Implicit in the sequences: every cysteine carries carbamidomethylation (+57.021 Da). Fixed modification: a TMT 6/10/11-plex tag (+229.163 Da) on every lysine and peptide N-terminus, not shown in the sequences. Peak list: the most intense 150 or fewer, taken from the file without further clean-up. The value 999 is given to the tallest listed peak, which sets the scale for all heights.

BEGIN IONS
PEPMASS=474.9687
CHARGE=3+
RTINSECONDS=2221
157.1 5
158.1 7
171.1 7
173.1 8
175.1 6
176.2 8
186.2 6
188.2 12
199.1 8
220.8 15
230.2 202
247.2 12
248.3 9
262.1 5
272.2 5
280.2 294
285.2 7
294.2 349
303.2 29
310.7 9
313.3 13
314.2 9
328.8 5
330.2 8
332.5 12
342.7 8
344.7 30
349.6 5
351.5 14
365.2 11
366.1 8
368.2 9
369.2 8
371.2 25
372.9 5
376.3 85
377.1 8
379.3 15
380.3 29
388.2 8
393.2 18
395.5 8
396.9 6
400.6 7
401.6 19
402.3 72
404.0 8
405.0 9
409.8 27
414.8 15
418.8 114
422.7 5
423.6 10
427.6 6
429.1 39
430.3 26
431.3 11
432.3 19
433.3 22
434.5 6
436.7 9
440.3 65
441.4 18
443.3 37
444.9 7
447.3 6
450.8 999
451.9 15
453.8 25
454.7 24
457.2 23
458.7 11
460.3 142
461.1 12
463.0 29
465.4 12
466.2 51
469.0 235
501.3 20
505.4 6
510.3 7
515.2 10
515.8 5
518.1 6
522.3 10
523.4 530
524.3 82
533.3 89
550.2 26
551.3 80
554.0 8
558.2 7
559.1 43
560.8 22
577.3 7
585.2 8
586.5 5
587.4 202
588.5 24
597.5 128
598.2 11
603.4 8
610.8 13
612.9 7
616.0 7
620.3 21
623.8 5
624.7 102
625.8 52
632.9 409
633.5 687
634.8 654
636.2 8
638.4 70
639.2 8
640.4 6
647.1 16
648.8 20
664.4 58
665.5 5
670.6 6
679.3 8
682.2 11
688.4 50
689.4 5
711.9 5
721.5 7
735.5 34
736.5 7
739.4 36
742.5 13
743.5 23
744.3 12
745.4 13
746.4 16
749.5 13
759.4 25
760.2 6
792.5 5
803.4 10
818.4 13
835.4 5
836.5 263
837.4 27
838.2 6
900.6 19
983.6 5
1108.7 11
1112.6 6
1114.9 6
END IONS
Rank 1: KTASNSK (high, 90%)
Elemental formula: C53[13C]12H114N13[15N]3O18
Theoretical neutral mass: 1421.8811 Da
Explained intensity: 20%
Bond coverage: 4 of 6
Observed mass: 1421.884 Da
Residues the ladder does not order: S4-S6
Fragment assignments:
  294.2 b1²⁺
  376.3 y1
  377.1 y1 isotope
  380.3 b3²⁺
  409.8 y6-H2O²⁺
  418.8 y6²⁺
  469.0 parent-H2O³⁺
  587.4 b1
  588.5 b1 isotope
  664.4 y4
  665.5 y4 isotope
  688.4 b2
  689.4 b2 isotope
  735.5 y5
  736.5 y5 isotope
  759.4 b3
  760.2 b3 isotope
  836.5 y6
  837.4 y6 isotope

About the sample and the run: The analysed material came from Homo sapiens. enzyme=trypsin. Instrument used: Orbitrap Fusion Lumos. Fragmentation used: CID. The fragment scans are low resolution (about ±0.5 m/z).